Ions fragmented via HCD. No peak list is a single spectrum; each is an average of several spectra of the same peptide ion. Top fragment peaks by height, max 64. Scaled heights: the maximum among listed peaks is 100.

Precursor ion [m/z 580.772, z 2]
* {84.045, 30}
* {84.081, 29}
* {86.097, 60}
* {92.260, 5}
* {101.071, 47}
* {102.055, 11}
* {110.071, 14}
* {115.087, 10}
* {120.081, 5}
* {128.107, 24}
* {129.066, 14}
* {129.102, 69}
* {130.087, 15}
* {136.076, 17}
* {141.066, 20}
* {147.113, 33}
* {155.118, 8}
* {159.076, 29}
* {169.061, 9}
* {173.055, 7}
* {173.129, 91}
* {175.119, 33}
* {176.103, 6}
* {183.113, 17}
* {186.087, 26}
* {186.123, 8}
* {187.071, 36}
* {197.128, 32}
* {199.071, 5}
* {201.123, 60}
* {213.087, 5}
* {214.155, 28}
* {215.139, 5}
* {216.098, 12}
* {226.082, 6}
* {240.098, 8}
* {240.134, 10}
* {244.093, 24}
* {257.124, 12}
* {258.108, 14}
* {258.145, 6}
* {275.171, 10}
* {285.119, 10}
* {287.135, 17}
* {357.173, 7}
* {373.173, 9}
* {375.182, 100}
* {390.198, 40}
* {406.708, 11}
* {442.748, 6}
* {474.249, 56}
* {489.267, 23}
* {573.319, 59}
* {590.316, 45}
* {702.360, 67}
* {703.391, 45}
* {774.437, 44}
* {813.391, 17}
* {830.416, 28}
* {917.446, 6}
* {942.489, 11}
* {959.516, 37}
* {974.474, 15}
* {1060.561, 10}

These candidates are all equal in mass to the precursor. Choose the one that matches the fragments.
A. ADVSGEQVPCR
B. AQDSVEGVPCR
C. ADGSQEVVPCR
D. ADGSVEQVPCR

ADGSQEVVPCR (C). Count the b and y ions that match: 6 for A, 3 for B, 10 for C and 8 for D.

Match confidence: secure
Ion assignments: 84.045 -> imm E-H2O; 101.071 -> imm Q; 102.055 -> imm E; 159.076 -> a2; 169.061 -> b2-H2O; 175.119 -> y1; 187.071 -> b2; 216.098 -> a3; 226.082 -> b3-H2O; 244.093 -> b3; 357.173 -> y3-H2O; 375.182 -> y3; 406.708 -> y7-H2O^2; 474.249 -> y4; 573.319 -> y5; 702.360 -> y6; 813.391 -> y7-NH3; 830.416 -> y7; 917.446 -> y8; 974.474 -> y9